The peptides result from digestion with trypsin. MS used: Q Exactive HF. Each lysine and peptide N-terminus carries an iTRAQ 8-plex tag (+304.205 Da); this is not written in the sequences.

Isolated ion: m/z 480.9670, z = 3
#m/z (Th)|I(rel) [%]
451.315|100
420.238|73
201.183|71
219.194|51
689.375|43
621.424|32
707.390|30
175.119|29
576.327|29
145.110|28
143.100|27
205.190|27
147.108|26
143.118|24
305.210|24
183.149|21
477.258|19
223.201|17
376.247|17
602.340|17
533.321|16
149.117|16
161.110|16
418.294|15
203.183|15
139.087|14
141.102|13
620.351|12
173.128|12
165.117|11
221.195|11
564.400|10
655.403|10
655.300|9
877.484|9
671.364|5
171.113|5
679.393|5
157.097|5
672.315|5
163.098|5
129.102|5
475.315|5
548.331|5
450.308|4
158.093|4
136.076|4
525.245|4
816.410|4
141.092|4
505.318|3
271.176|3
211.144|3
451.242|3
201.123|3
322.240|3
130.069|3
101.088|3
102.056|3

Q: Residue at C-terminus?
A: Lysine, K.

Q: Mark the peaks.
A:
y1 451.315
y2 564.400
y3 621.424
b1 420.238
b2 533.321
b3 620.351
b4 707.390
b6 877.484
b3-H2O 602.340
b4-H2O 689.375
a4 679.393
tag ion 305.210

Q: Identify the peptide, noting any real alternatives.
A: DISSIGLK
Probability: 99%